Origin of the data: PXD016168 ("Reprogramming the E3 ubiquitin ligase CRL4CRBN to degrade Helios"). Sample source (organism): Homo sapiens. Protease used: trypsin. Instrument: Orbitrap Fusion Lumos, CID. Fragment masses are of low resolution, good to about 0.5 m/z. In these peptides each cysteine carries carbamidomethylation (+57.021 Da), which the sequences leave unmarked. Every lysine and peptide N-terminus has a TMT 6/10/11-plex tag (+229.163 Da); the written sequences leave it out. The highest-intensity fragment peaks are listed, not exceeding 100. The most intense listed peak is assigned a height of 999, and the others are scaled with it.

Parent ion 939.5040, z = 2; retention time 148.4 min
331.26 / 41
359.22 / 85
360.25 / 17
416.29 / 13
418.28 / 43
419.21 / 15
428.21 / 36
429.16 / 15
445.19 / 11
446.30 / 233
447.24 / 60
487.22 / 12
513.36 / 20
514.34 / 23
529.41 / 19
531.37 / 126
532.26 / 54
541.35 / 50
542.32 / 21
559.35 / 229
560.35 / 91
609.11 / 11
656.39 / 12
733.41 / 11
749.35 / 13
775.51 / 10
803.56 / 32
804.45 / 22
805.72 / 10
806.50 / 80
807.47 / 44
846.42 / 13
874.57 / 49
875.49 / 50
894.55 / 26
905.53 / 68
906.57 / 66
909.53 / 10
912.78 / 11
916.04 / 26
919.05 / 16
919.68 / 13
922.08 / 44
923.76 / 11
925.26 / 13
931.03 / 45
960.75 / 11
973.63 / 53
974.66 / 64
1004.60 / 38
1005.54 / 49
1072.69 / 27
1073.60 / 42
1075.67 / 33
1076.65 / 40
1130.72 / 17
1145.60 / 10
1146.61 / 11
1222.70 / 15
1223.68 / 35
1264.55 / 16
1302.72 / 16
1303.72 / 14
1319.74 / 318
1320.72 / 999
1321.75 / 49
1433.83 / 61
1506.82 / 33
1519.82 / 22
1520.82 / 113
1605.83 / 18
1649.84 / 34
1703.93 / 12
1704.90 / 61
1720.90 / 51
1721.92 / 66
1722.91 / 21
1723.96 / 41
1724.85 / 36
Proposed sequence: ESIPFAVVGSCEVVR, 0.99
Monoisotopic mass: 1876.9920 Da
Precursor mass error: +0.8 ppm
Matched intensity: 41%
Cleavages seen: 8 of 14
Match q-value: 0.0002
Source protein: Septin-1 (SEPTIN1, Q8WYJ6)
Protein positions: 226-240
Precursor neutral mass: 1876.993 Da
Residues whose order the peaks leave open: P4-F5, G9-V14
Fragment annotation: a1 at 331.26; b1 at 359.22; b1 13C at 360.25; a2 at 418.28; b2-H2O at 428.21; b2-H2O 13C at 429.16; b2 at 446.30; b2 13C at 447.24; a3 at 531.37; b3-H2O at 541.35; b3 at 559.35; b3 13C at 560.35; b5 at 803.56; y7 at 806.50; y7 13C at 807.47; b6 at 874.57; y8 at 905.53; b7 at 973.63; y9 at 1004.60; b8 at 1072.69; y10 at 1075.67; y12 at 1319.74; y14 at 1519.82; b14 at 1703.93